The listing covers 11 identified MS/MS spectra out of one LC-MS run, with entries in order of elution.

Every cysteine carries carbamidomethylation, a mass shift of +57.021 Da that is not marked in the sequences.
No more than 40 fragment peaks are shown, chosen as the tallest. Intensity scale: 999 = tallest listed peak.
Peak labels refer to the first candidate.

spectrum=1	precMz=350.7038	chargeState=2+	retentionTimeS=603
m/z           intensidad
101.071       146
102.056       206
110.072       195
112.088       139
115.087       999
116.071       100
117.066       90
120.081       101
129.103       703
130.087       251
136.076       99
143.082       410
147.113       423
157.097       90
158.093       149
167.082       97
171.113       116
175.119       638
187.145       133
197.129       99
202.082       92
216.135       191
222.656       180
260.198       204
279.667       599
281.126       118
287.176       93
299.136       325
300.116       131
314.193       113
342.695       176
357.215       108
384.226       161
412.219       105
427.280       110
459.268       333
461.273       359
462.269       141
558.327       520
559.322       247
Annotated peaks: 147.11 is y1 +K, 260.20 is y2 +I, 461.27 is y4 +SN, 558.33 is y5 +P, 279.67 is y5^2, 143.08 is b2 +AA, 129.10 is y1-18, 130.09 is y1-17, 357.22 is y3-17, 115.09 is a2, 202.08 is internal-SN, 281.13 is internal-PSN-18, 299.14 is internal-PSN, 412.22 is internal-PSNI
Sequence: AAPSNIK - highly likely
Calculated monoisotopic mass: 699.3915 Da; Intensity explained: 55%; Bond coverage: 4 of 6; Organism: Chlorella vulgaris; Neutral mass: 699.393 Da; Order taken from the database: S4-N5

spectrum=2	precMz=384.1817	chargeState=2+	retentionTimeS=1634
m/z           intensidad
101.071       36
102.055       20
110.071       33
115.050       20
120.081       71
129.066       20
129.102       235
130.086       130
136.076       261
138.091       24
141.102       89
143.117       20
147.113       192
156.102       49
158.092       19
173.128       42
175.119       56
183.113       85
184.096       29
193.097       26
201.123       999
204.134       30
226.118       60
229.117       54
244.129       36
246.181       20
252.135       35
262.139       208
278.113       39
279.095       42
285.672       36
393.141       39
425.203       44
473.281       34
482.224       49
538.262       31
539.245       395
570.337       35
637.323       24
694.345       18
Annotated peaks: 147.11 is y1 +K, 262.14 is y2 +D, 425.20 is y3 +Y, 482.22 is y4 +G, 539.25 is y5 +G, 229.12 is b2 +DL, 129.10 is y1-18, 130.09 is y1-17, 244.13 is y2-18, 201.12 is a2, 115.05 is internal-GG, 278.11 is internal-GGY, 279.10 is internal-YD, 393.14 is internal-GGYD, 136.08 is imm. Y
Sequence: DLGGYDK - almost certain
Calculated monoisotopic mass: 766.3497 Da; Intensity explained: 74%; Bond coverage: 5 of 6; Neutral mass: 766.349 Da; Order taken from the database: D1-L2

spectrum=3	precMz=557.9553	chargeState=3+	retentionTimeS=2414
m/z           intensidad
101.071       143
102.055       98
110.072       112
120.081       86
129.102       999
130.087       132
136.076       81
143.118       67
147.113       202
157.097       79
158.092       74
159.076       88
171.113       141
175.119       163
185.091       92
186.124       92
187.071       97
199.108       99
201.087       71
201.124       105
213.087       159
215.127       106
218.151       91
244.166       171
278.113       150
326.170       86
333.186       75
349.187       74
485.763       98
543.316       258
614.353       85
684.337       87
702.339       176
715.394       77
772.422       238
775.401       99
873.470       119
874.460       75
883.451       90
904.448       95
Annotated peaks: 147.11 is y1 +K, 218.15 is y2 +A, 543.32 is y5 +PDI, 614.35 is y6 +A, 715.39 is y7 +T, 772.42 is y8 +G, 873.47 is y9 +T, 485.76 is y10^2 +P, 702.34 is b8, 129.10 is y1-18, 130.09 is y1-17, 201.12 is y2-17, 684.34 is b8-18, 326.17 is internal-PDI
Sequence: GGKPSSTSPTGTAPDIAK - highly likely
Calculated monoisotopic mass: 1670.8475 Da; Intensity explained: 51%; Bond coverage: 8 of 17; Organism: Chlorella vulgaris; Neutral mass: 1670.844 Da; Order taken from the database: G1-S8, P14-I16

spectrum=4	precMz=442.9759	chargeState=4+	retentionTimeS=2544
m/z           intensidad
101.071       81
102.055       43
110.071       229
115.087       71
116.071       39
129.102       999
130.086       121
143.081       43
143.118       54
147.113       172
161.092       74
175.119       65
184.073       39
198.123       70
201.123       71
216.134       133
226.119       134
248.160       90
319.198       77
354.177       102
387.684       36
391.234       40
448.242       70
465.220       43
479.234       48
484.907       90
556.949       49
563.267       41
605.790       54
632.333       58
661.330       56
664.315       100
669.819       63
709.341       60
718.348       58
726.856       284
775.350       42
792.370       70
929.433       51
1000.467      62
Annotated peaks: 147.11 is y1 +K, 248.16 is y2 +T, 319.20 is y3 +A, 448.24 is y4 +E, 563.27 is y5 +D, 664.32 is y6 +T, 792.37 is y7 +Q, 929.43 is y8 +H, 465.22 is y8^2, 1000.47 is y9 +A, 726.86 is y13^2, 484.91 is y13^3, 661.33 is b12^2, 129.10 is y1-18, 130.09 is y1-17, 116.07 is y2-17^2, 775.35 is y7-17, 387.68 is y7-18^2, 605.79 is y11-17^2, 669.82 is y12-17^2, 718.35 is y13-17^2, 161.09 is a2, 198.12 is internal-PQ-28, 216.13 is internal-SK, 226.12 is internal-PQ, 354.18 is internal-PQQ, 101.07 is imm. Q, 102.06 is imm. E, 110.07 is imm. H
Sequence: TSKPQQVAHQTDEATK - almost certain
Calculated monoisotopic mass: 1767.8751 Da; Intensity explained: 85%; Bond coverage: 10 of 15; Organism: Chlorella vulgaris; Neutral mass: 1767.874 Da; Order taken from the database: T1-K3, P4-V7

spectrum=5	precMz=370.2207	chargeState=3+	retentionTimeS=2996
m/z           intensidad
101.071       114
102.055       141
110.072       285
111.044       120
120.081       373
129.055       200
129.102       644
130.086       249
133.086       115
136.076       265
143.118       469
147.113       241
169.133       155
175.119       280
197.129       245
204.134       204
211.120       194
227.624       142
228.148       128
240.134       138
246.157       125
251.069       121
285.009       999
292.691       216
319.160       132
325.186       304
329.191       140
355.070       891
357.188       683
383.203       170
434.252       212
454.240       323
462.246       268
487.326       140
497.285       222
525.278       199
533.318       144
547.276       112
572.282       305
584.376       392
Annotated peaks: 147.11 is y1 +K, 487.33 is y4 +VQL, 584.38 is y5 +P, 292.69 is y5^2, 228.15 is b2 +AR, 357.19 is b3 +E, 454.24 is b4 +P, 227.62 is b4^2, 525.28 is b5 +A, 129.10 is y1-18, 130.09 is y1-17, 211.12 is b2-17, 329.19 is a3, 497.29 is a5, 325.19 is internal-PVQ, 383.20 is internal-REP, 101.07 is imm. Q, 102.06 is imm. E
Sequence: AREPAPVQLK - almost certain
Calculated monoisotopic mass: 1107.6400 Da; Intensity explained: 43%; Bond coverage: 6 of 9; Organism: Chlorella vulgaris; Neutral mass: 1107.640 Da; Order taken from the database: A1-R2, V7-L9

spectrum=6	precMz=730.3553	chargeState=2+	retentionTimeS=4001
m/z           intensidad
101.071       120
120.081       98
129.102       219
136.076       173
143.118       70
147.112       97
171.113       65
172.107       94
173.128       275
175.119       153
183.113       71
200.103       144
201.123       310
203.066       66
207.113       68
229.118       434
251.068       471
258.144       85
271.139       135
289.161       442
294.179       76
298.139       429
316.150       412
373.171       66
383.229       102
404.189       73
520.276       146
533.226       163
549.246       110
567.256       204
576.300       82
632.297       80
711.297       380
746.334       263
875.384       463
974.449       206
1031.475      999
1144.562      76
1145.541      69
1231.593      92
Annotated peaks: 175.12 is y1 +R, 289.16 is y2 +N, 404.19 is y3 +D, 533.23 is y4 +E, 632.30 is y5 +V, 746.33 is y6 +N, 875.38 is y7 +E, 974.45 is y8 +V, 1031.48 is y9 +G, 1144.56 is y10 +I, 1231.59 is y11 +S, 229.12 is b2 +LD, 316.15 is b3 +S, 298.14 is b3-18, 201.12 is a2, 143.12 is internal-IG-28, 171.11 is internal-IG, 203.07 is internal-DS, 258.14 is internal-SIG, 373.17 is internal-DSIG
Sequence: LDSIGVENVEDNR - almost certain
Calculated monoisotopic mass: 1458.6951 Da; Intensity explained: 61%; Bond coverage: 11 of 12; Organism: Chlorella vulgaris; Neutral mass: 1458.696 Da; Order taken from the database: L1-D2

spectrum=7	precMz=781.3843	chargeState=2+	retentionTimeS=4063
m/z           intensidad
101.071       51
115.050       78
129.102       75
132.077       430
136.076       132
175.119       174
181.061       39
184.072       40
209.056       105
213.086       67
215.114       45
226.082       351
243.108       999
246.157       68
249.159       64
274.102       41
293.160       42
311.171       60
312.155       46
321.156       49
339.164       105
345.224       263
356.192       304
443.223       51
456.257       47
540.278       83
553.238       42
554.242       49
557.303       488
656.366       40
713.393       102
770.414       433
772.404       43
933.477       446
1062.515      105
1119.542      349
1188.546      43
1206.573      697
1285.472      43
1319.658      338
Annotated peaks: 175.12 is y1 +R, 246.16 is y2 +A, 345.22 is y3 +V, 557.30 is y5 +PD, 656.37 is y6 +V, 713.39 is y7 +G, 770.41 is y8 +G, 933.48 is y9 +Y, 1062.52 is y10 +E, 1119.54 is y11 +G, 1206.57 is y12 +S, 1319.66 is y13 +L, 243.11 is b2 +NQ, 356.19 is b3 +L, 443.22 is b4 +S, 540.28 is y5-17, 226.08 is b2-17, 339.16 is b3-17, 215.11 is a2, 115.05 is internal-GG, 213.09 is internal-PD, 274.10 is internal-SGE, 311.17 is internal-GGVP, 312.16 is internal-VPD, 101.07 is imm. Q, 136.08 is imm. Y
Sequence: NQLSGEYGGVPDVAR - almost certain
Calculated monoisotopic mass: 1560.7532 Da; Intensity explained: 84%; Bond coverage: 12 of 14; Organism: Chlorella vulgaris; Neutral mass: 1560.754 Da; Order taken from the database: N1-Q2, P11-D12

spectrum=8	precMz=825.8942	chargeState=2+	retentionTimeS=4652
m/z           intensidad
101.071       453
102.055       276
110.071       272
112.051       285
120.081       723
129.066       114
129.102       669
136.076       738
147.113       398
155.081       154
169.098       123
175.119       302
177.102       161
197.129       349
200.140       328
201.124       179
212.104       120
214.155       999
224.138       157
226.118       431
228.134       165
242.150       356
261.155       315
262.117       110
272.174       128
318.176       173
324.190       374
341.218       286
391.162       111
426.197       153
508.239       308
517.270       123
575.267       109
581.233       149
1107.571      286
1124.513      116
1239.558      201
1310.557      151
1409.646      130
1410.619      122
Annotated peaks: 147.11 is y1 +K, 261.16 is y2 +N, 1124.51 is y9, 1310.56 is y11 +AD, 1409.65 is y12 +V, 242.15 is b2 +QL, 341.22 is b3 +V, 129.10 is y1-18, 224.14 is b2-18, 324.19 is b3-17, 101.07 is a1, 214.16 is a2, 102.06 is imm. E, 136.08 is imm. Y
Sequence: QLVADYEDVEEVNK - highly likely
Calculated monoisotopic mass: 1649.7784 Da; Intensity explained: 49%; Bond coverage: 5 of 13; Organism: Chlorella vulgaris; Neutral mass: 1649.774 Da; Order taken from the database: Q1-L2, A4-D5, Y6-V12

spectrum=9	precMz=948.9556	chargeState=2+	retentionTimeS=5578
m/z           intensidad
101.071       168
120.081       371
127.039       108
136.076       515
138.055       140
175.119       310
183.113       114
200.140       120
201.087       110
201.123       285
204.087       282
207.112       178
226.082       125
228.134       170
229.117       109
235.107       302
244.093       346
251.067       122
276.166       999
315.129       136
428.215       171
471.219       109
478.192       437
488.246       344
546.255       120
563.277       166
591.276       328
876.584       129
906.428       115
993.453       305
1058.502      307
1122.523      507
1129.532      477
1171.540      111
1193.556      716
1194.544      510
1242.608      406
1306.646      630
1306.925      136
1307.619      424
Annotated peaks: 175.12 is y1 +R, 276.17 is y2 +T, 488.25 is y4 +PD, 906.43 is y8, 993.45 is y9 +S, 1122.52 is y10 +E, 1193.56 is y11 +A, 1306.65 is y12 +L, 235.11 is b2 +YA, 478.19 is b4 +EN, 591.28 is b5 +I, 471.22 is y4-17, 207.11 is a2, 563.28 is a5, 200.14 is internal-NI-28, 201.09 is internal-AE, 226.08 is internal-EN-18, 228.13 is internal-NI, 244.09 is internal-EN, 315.13 is internal-AEN, 428.22 is internal-AENI, 136.08 is imm. Y
Sequence: YAENILAESSAM[Oxidation]LPDTR - almost certain
Calculated monoisotopic mass: 1895.8935 Da; Intensity explained: 62%; Bond coverage: 10 of 16; Organism: Chlorella vulgaris; Neutral mass: 1895.897 Da; Order taken from the database: Y1-A2, E3-N4, S10-L13, P14-D15

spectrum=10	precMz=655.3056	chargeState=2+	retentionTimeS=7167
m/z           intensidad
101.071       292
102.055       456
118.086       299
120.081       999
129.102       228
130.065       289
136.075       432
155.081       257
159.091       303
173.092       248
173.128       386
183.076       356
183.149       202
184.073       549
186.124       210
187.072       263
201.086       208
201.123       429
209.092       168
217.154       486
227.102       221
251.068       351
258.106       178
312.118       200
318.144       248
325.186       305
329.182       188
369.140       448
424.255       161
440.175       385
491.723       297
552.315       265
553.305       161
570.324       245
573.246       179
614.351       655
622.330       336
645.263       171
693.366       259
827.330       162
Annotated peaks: 118.09 is y1 +V, 217.15 is y2 +V, 201.09 is b2 +EA, 183.08 is b2-18, 312.12 is b3-18, 369.14 is b4-18, 440.18 is b5-18, 827.33 is b8-18, 102.06 is a1, 173.09 is a2, 258.11 is internal-AEG, 120.08 is imm. F, 159.09 is imm. W
Sequence: EAEGAWNSFTVV - highly likely
Calculated monoisotopic mass: 1308.5986 Da; Intensity explained: 38%; Bond coverage: 3 of 11; Organism: Chlorella vulgaris; Neutral mass: 1308.597 Da; Order taken from the database: E1-A2, E3-T10

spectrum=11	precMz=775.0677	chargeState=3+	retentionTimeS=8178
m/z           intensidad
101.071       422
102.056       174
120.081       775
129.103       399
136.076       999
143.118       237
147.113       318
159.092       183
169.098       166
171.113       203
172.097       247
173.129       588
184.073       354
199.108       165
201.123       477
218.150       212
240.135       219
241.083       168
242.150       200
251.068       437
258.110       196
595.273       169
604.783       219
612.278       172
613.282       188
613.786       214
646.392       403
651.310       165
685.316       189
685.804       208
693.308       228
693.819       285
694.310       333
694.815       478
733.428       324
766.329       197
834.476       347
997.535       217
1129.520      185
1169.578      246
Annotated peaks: 147.11 is y1 +K, 218.15 is y2 +A, 646.39 is y6, 733.43 is y7 +S, 834.48 is y8 +T, 997.54 is y9 +Y, 1169.58 is y11 +GD, 201.12 is b2 +SL, 129.10 is y1-18, 173.13 is a2, 143.12 is internal-GI-28, 171.11 is internal-GI, 242.15 is internal-LQ, 258.11 is internal-QE, 101.07 is imm. Q, 102.06 is imm. E, 120.08 is imm. F, 136.08 is imm. Y
Sequence: SLLQGIEGVQEGDYTSPFALAK - highly likely
Calculated monoisotopic mass: 2322.1743 Da; Intensity explained: 57%; Bond coverage: 8 of 21; Organism: Chlorella vulgaris; Neutral mass: 2322.181 Da; Order taken from the database: S1-L2, L3-E11, G12-D13, P17-L20

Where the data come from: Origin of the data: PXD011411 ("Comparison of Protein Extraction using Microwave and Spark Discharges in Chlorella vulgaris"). Organism of origin: Chlorella vulgaris. Sample details: material: whole cells; treatment: spark discharge; extract: pellet; time: directly processed. The digest was prepared with trypsin. Setup: Q Exactive, HCD.